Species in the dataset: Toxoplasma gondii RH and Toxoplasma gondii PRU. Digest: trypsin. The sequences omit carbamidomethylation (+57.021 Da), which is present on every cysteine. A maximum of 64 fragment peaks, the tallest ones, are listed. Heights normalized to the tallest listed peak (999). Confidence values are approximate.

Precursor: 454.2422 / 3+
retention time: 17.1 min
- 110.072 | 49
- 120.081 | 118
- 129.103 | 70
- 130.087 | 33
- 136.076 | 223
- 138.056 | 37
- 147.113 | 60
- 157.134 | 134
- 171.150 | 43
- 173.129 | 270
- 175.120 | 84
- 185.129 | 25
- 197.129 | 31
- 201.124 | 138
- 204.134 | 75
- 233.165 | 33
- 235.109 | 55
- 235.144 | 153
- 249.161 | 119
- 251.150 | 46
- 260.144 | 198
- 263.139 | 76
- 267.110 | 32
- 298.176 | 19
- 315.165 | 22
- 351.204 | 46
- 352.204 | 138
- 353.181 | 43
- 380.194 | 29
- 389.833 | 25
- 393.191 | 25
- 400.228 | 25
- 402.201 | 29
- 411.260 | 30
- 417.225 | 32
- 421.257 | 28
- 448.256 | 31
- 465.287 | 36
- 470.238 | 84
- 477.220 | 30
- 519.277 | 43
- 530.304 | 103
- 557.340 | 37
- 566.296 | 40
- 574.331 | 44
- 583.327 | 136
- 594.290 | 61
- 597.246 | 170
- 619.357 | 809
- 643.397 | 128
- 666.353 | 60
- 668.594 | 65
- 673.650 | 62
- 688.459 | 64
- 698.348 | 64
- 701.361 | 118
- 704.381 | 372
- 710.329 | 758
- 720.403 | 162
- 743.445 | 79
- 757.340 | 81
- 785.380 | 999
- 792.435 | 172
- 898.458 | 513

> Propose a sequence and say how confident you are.
SLVYLSDLHEGK - confident

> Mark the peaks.
147.113 -> y1 +K, 204.134 -> y2 +G, 470.238 -> y4 +HE, 583.327 -> y5 +L, 698.348 -> y6 +D, 785.380 -> y7 +S, 393.191 -> y7²⁺, 898.458 -> y8 +L, 201.124 -> b2 +SL, 129.103 -> y1-H2O, 130.087 -> y1-NH3, 315.165 -> y3-H2O, 566.296 -> y5-NH3, 173.129 -> a2, 380.194 -> internal-LHE, 110.072 -> H immonium, 136.076 -> Y immonium

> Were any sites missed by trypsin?
There are none.

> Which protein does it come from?
Uncharacterized protein (BN1205_039060, A0A0F7UTI6, Toxoplasma gondii), residues 509 to 520 (not unique: other genes encoding it, 1).

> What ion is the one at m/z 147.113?
m/z 147.113 corresponds to y1, i.e. the last residue (K), charge 1+.